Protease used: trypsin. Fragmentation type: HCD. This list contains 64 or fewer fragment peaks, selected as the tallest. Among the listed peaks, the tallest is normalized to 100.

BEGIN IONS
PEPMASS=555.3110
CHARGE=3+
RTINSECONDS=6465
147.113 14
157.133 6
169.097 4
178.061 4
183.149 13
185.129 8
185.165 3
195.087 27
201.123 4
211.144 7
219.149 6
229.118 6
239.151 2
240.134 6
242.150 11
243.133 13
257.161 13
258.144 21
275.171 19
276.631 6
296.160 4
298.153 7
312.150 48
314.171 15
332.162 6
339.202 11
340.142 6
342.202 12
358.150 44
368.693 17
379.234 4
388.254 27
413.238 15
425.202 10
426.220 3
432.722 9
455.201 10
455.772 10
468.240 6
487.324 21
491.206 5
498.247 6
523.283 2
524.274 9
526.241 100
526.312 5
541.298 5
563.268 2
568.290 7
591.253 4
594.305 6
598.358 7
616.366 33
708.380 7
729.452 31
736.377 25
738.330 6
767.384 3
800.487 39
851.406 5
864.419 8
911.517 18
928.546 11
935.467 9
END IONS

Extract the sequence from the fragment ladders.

Precursor m/z 555.3110 at 3+ works out to 1662.911 Da neutral mass.

y ladder as read from the C-terminus, with water plus a proton (19.018) as the base:
y1 147.113: +128.095 = K
y2 275.171: +128.058 = Q
y3 388.254: +113.083 = L/I
y4 487.324: +99.070 = V
y5 616.366: +129.042 = E
y6 729.452: +113.086 = L/I
y7 800.487: +71.035 = A
y8 928.546: +128.059 = Q
Step from the final y ion to the whole peptide (MH+): 735.37 = residues left unassigned

b ions, from the N-terminus, starting at a proton (1.007):
b2 195.087: +194.080 = a gap that may be G + H (this step gives no order)
b3 358.150: +163.063 = Y
b4 455.201: +97.051 = P
b5 526.241: +71.040 = A
b7 736.377: +210.136 = a gap that may be L/I + P (this step gives no order)
b9 935.467: +199.090 = a gap that may be A + Q (this step gives no order)

From these steps alone: [gap 194.080]YPA[gap 210.136]QALEVLQK. Read L as L or I.

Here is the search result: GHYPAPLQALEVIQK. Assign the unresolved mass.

194.080 = GH (calculated 194.080)
210.136 = PL (calculated 210.137)
Its calculated mass is 1662.909 Da, and the precursor gives 1662.911.

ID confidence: near certain, 99%
Identified fragments:
- y1, 147.11
- y2, 275.17
- y3, 388.25
- y4, 487.32
- y5, 616.37
- y6, 729.45
- y7, 800.49
- y8, 928.55
- b2, 195.09
- b3, 358.15
- b4, 455.20
- b5, 526.24
- b6++, 312.15
- b7, 736.38
- b7++, 368.69
- b8++, 432.72
- b9, 935.47
- b9++, 468.24
- y2-H2O, 257.16
- y2-NH3, 258.14
- y5-H2O, 598.36
- y8-NH3, 911.52
- y8-H2O++, 455.77
- b3-H2O, 340.14
- a5, 498.25
- a7, 708.38
- internal AL-CO, 157.13
- internal PA, 169.10
- internal PL-CO, 183.15
- internal AL, 185.13
- internal EV-CO, 201.12
- internal PL, 211.14
- internal EV, 229.12
- internal LQ, 242.15
- internal LE, 243.13
- internal ALE-H2O, 296.16
- internal ALE, 314.17
- internal YPA, 332.16
- internal PLQ, 339.20
- internal LEV, 342.20
- internal PAPL, 379.23
- internal ALEV, 413.24